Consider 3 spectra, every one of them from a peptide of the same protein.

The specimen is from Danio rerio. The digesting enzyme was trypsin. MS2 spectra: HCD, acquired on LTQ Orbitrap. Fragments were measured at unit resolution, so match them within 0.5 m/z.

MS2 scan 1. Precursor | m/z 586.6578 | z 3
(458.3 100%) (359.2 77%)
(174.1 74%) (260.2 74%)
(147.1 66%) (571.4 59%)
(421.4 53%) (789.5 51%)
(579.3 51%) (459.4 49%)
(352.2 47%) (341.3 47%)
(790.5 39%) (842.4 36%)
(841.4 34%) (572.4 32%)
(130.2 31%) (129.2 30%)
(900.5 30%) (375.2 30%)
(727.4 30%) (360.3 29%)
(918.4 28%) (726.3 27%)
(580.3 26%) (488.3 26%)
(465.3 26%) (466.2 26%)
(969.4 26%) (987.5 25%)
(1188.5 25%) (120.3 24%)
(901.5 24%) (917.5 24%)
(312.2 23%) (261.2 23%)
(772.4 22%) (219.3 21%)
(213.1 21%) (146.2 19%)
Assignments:
* 147.1 = y1
* 260.2 = y2
* 341.3 = y3-H2O
* 352.2 = b3
* 359.2 = y3
* 421.4 = b7++
* 458.3 = y4
* 465.3 = b4
* 571.4 = y5
* 579.3 = b5
* 726.3 = b6
* 772.4 = y12++ or y6-NH3
* 789.5 = y6
* 841.4 = b7
* 900.5 = y7-NH3
* 917.5 = y7
* 969.4 = b8
Candidates:
1. LTHLNFDQW[+31.9898]IVVLK (confidence 90%)

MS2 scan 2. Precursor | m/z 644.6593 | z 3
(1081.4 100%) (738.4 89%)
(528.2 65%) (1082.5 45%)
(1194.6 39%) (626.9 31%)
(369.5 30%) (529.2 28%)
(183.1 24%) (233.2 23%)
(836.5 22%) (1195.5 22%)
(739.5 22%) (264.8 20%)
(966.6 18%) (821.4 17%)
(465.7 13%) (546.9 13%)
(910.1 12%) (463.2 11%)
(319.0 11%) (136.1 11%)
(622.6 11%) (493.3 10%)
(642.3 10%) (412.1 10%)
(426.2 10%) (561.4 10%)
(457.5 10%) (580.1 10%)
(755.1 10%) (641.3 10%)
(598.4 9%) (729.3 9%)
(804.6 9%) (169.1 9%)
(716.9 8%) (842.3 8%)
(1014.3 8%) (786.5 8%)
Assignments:
* 233.2 = a2
* 264.8 = y4++
* 426.2 = b7++ or y7++
* 528.2 = y4
* 529.2 = y4 13C
* 641.3 = y5
* 738.4 = y6
* 739.5 = y6 13C
* 836.5 = y14++
* 910.1 = y15++
* 966.6 = y8
* 1081.4 = b9 or y9
* 1194.6 = b10
* 1195.5 = b10 13C
Candidates:
1. [+42.0106]-AFTGREFDDLPLPQQR (confidence 85%)

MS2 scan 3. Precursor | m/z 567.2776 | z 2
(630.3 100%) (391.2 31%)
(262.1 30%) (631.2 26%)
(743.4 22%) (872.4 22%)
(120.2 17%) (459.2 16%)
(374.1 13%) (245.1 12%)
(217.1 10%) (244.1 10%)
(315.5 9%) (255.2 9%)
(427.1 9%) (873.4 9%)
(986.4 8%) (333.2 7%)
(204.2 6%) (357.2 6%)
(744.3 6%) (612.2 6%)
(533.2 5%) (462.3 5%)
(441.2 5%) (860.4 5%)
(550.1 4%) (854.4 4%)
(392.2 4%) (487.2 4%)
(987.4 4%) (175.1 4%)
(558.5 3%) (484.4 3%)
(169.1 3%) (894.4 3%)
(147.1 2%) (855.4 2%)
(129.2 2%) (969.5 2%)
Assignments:
* 129.2 = y1-H2O
* 147.1 = y1
* 204.2 = y2
* 244.1 = b2-H2O
* 245.1 = b2-NH3
* 262.1 = b2
* 315.5 = y6++
* 333.2 = y3
* 374.1 = b3-NH3
* 391.2 = b3
* 392.2 = b3 13C
* 462.3 = y4
* 487.2 = b4-NH3
* 533.2 = y5
* 558.5 = parent-H2O++
* 612.2 = y6-H2O
* 630.3 = y6
* 631.2 = y6 13C
* 743.4 = y7
* 744.3 = y7 13C
* 854.4 = y8-H2O
* 872.4 = y8
* 873.4 = y8 13C
* 986.4 = y9
* 987.4 = b9
Candidates:
1. FNELPAEEGK (confidence 99%)

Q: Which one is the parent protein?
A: Calcium-transporting ATPase (atp2a1, Q642Z0).

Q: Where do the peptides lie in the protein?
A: FNELPAEEGK (38-47), AFTGREFDDLPLPQQR (652-667), LTHLNFDQWIVVLK (959-972).

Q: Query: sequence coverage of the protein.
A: Of the 994 residues in the protein, the peptides cover 40, or 4%.